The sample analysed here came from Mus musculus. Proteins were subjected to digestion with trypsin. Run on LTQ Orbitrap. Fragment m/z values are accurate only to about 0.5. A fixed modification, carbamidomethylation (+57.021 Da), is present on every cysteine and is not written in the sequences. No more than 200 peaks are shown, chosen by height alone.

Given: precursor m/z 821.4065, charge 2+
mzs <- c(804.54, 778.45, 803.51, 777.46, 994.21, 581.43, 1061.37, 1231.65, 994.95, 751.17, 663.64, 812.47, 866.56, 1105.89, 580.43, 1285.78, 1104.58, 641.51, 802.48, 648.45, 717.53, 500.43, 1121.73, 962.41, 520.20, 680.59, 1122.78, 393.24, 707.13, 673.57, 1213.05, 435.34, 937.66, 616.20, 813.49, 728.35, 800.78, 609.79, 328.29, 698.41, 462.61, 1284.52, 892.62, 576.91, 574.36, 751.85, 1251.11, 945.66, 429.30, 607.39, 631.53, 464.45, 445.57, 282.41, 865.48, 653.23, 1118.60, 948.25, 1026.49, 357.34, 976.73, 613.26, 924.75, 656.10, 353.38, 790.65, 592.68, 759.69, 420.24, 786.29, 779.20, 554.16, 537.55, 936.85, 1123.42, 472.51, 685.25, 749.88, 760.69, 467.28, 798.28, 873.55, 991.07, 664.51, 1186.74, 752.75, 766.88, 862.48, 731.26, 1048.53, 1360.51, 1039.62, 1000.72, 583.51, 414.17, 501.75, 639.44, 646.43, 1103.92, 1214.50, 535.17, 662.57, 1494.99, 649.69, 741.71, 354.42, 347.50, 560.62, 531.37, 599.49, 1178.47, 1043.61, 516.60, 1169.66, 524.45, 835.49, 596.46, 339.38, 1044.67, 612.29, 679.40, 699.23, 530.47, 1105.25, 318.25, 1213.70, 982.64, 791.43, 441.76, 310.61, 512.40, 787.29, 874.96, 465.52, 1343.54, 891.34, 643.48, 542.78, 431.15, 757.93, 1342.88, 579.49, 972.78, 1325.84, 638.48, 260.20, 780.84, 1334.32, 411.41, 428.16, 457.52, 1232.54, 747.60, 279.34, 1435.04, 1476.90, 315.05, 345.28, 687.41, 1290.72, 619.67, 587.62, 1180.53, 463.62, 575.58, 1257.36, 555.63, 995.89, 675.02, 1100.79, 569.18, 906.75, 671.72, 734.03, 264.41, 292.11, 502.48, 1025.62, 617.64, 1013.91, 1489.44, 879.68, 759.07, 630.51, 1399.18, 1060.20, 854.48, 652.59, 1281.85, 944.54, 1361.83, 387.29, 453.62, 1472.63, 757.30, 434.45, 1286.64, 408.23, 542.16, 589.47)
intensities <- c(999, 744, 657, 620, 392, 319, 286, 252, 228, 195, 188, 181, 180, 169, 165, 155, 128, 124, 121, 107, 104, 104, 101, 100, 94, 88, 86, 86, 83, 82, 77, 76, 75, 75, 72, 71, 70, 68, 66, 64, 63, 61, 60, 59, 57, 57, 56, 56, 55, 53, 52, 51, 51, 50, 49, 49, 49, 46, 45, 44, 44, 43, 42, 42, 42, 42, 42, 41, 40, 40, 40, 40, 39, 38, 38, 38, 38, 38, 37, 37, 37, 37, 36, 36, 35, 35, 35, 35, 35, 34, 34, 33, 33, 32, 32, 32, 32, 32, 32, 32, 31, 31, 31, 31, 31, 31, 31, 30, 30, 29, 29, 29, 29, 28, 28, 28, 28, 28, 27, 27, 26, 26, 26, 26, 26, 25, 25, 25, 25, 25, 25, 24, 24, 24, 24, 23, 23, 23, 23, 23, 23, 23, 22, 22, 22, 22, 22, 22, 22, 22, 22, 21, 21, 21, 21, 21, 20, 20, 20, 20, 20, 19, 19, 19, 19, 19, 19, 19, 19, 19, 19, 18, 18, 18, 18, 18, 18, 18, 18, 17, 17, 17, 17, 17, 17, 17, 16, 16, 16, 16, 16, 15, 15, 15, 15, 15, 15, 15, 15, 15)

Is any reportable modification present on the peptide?
Yes. Modification(s): a heavy SILAC label on K15.

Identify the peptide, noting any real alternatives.
IDQYQGADAVGLEEK[Label:13C(6)] (firm)

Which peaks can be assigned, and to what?
357.34: b3 | 393.24: y3-H2O | 411.41: y3 | 520.20: b4 | 524.45: y4 | 581.43: y5 | 648.45: b5 | 680.59: y6 | 687.41: b6-H2O | 812.47: precursor-H2O(2+) | 866.56: y8 | 891.34: b8 | 962.41: b9 | 994.21: y10 | 1043.61: b10-H2O | 1061.37: b10 | 1104.58: y11-H2O | 1118.60: b11 | 1213.70: b12-H2O | 1231.65: b12 | 1232.54: b12 13C | 1285.78: y12 | 1286.64: y12 13C

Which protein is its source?
Thioredoxin-like protein 1 (Txnl1, Q8CDN6), residues 88 to 102.